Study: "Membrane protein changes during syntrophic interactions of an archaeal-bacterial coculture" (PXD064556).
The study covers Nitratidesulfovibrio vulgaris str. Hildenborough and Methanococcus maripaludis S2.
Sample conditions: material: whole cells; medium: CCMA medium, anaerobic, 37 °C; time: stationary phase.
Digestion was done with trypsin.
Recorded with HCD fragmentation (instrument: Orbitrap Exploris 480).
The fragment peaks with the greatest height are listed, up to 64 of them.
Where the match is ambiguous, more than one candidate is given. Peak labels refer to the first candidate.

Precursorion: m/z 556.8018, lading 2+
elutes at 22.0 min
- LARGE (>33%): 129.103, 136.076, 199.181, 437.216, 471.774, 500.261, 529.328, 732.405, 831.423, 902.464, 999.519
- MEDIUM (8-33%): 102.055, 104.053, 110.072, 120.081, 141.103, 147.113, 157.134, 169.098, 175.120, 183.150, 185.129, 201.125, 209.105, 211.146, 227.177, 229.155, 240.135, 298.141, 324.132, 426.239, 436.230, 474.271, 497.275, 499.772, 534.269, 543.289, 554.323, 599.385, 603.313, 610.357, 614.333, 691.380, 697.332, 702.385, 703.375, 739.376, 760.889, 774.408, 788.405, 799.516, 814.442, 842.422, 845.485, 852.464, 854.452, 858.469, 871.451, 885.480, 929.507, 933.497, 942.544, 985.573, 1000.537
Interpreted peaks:
| m/z | ion |
|---|---|
| 175.120 | y1 +R |
| 474.271 | y4 +GLE |
| 603.313 | y5 +E |
| 702.385 | y6 +V |
| 831.423 | y7 +E |
| 902.464 | y8 +A |
| 999.519 | y9 +P |
| 500.261 | y9++ |
| 211.146 | b2 +IP |
| 183.150 | a2 |
| 298.141 | int(PAE) |
| 102.055 | imm. E |
Proposed sequence: IPAEVEGLER [99%]
Modified residues: none
Chemical formula: C48H81N13O17
Mass error: +1.5 ppm
Backbone bonds with an ion: 7 of 9
From protein: Molybdopterin molybdenumtransferase (DVU_0951, Q72DH8)
Organism: Nitratidesulfovibrio vulgaris
Observed mass: 1111.589 Da
Residues the ladder does not order: G7-E9
Probably co-isolated: AHDLPYTPAEKALNE, 3+, precursor 556.95. Ions: b2 209.105, b3 324.132, b4 437.216, b5 534.269, b6 697.332, y7 774.408